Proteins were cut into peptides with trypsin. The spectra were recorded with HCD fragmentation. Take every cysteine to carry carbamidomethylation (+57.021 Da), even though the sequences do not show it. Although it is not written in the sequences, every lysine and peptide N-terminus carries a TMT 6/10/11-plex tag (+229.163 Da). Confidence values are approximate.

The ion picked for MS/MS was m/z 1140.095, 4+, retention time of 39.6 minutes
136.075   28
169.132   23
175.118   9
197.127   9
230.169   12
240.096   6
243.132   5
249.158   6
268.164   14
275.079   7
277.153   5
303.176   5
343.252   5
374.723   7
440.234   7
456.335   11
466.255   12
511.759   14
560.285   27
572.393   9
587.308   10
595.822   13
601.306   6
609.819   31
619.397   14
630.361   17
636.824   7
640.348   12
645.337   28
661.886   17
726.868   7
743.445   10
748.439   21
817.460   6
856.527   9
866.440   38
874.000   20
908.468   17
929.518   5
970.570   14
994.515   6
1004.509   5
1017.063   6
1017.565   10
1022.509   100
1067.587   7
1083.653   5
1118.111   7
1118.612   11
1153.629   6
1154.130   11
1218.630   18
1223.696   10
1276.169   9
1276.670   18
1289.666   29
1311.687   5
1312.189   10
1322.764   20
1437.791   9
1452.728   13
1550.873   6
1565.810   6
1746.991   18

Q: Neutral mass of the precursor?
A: 4556.351 Da = 4 × (m/z − 1.00728).

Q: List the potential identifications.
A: {"LLYECNPVAYIIEQAGGMATTGTQPVLDVKPESIHQR": "99%"}

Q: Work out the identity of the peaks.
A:
* 136.08 = immonium Y
* 169.13 = PV-CO internal
* 175.12 = y1
* 197.13 = PV internal
* 230.17 = whole tag
* 243.13 = IE internal
* 249.16 = LY-CO internal
* 268.16 = PVA internal
* 275.08 = CN internal
* 277.15 = LY internal
* 303.18 = y2
* 343.25 = b1
* 440.23 = y3
* 456.34 = b2
* 619.40 = b3
* 640.35 = y5
* 661.89 = y9++
* 748.44 = b4
* 866.44 = y7
* 874.00 = y13++
* 908.47 = b5
* 929.52 = y14-NH3++
* 994.52 = a6
* 1004.51 = b6-H2O
* 1017.06 = y16++
* 1017.57 = y16++ M+1
* 1022.51 = b6
* 1067.59 = y17++
* 1118.11 = y18++
* 1118.61 = y18++ M+1
* 1153.63 = y19++
* 1154.13 = y19++ M+1
* 1218.63 = b8
* 1223.70 = y8
* 1276.17 = y22++
* 1276.67 = y22++ M+1
* 1289.67 = b9
* 1311.69 = y23++
* 1312.19 = y23++ M+1
* 1322.76 = y9
* 1437.79 = y10
* 1452.73 = b10
* 1550.87 = y11
* 1565.81 = b11
* 1746.99 = y13

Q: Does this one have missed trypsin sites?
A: Zero.

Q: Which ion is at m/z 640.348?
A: The peak at m/z 640.348 comes from y5, that is, the last 5 residues (SIHQR), charge 1+.

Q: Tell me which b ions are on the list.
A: b1, b2, b3, b4, b5, b6, b8, b9, b10 and b11.

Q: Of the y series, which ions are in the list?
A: y1, y2, y3, y5, y7, y8, y9, y10, y11, y13, y16, y17, y18, y19, y22 and y23.